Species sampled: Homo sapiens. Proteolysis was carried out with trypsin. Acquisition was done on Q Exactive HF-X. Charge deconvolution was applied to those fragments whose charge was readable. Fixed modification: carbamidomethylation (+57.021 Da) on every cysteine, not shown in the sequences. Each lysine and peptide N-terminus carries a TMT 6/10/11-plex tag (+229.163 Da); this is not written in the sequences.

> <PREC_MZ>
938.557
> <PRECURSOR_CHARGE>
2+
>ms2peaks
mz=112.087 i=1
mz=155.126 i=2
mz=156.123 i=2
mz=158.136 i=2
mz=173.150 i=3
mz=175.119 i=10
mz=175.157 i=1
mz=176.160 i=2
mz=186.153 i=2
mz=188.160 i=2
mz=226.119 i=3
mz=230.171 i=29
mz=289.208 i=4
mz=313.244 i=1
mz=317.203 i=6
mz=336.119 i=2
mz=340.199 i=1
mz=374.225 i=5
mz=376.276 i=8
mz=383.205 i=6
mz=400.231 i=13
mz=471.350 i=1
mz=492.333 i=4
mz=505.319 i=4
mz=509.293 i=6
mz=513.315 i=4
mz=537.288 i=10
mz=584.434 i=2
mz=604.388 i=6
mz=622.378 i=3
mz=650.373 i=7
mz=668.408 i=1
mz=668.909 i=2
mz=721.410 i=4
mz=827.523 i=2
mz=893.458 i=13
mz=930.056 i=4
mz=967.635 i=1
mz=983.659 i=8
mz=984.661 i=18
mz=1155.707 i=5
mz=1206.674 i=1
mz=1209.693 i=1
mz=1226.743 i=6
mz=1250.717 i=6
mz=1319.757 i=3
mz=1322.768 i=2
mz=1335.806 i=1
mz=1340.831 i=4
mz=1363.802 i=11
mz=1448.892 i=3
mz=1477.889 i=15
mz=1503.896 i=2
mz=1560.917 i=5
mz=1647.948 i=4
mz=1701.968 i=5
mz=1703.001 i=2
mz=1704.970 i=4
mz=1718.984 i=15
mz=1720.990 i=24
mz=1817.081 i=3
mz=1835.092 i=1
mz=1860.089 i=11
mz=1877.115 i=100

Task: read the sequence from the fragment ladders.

With a charge of 2+, the precursor at m/z 938.557 amounts to 1875.099 Da as a neutral molecule.

y series read C-terminus first; origin at water plus a proton (19.018):
y1 175.119: +156.101 = R
y3 400.231: +225.112 = a gap, perhaps P + Q
y4 513.315: +113.084 = L/I
y6 983.659: +470.344 = a gap, perhaps K(+229.16) + L/I
y8 1155.707: +172.048 = a gap, perhaps D + G
y9 1226.743: +71.036 = A
From the final y ion to the whole peptide (MH+): 649.36 = a gap of unknown composition

b series, N-terminal residue first, counted from a proton (1.007):
b1 317.203: +316.196 = S with the terminal +229.16
b2 374.225: +57.022 = G
b3 537.288: +163.063 = Y
b4 650.373: +113.085 = L/I
b5 721.410: +71.037 = A
b7 893.458: +172.048 = a gap, perhaps D + G
b8 1250.717: +357.259 = K(+229.16)
b9 1363.802: +113.085 = L/I

These steps get as far as SGYLA[172.048 Da]KLL[225.112 Da]R, leaving the gaps open. Each L may be isoleucine.

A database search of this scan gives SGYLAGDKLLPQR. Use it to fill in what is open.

GD accounts for the 172.048 gap (calc. 172.048).
PQ accounts for the 225.112 gap (calc. 225.111).
Whole peptide: calculated 1875.098 Da, measured 1875.099.

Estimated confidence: 99%
Identified fragments: 175.119 [y1+] | 400.231 [y3+] | 513.315 [y4+] | 983.659 [y6+] | 492.333 [y6++] | 1155.707 [y8+] | 1226.743 [y9+] | 317.203 [b1+] | 374.225 [b2+] | 537.288 [b3+] | 650.373 [b4+] | 721.410 [b5+] | 893.458 [b7+] | 1250.717 [b8+] | 1363.802 [b9+] | 383.205 [y3-NH3+] | 289.208 [a1+] | 509.293 [a3+] | 622.378 [a4+] | 1335.806 [a9+] | 584.434 [internal KLL] | 112.087 [imm(R-NH3)] | 230.171 [intact tag]